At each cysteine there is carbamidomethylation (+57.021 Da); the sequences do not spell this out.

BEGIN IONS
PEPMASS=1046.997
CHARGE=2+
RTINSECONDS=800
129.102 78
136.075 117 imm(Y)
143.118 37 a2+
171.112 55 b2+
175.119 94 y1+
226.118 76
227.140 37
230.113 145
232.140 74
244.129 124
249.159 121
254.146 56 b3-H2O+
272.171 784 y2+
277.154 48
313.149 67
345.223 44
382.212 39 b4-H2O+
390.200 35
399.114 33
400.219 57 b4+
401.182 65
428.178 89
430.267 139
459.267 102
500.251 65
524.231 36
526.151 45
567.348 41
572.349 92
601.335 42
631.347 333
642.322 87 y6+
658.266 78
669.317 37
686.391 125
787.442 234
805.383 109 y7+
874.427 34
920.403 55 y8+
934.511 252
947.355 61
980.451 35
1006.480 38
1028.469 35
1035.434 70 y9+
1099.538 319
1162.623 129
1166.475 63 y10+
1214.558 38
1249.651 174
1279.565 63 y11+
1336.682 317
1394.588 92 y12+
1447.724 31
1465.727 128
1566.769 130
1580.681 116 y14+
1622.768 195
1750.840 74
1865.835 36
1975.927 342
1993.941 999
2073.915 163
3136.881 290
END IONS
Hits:
1) AVTQISVDLMDDYPASDPR 99%
PTMs: none
Formula: C89H141N23O33S
Matched intensity: 23%
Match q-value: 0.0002
Measured neutral mass: 2091.979 Da
Stretches of unproven order: A1-V2, T3-Q4, S6-V7, P14-D17

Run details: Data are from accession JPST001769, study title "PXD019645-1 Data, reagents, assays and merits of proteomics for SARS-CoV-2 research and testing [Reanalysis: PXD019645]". Protease used: trypsin. Acquisition instrument: Orbitrap Fusion Lumos.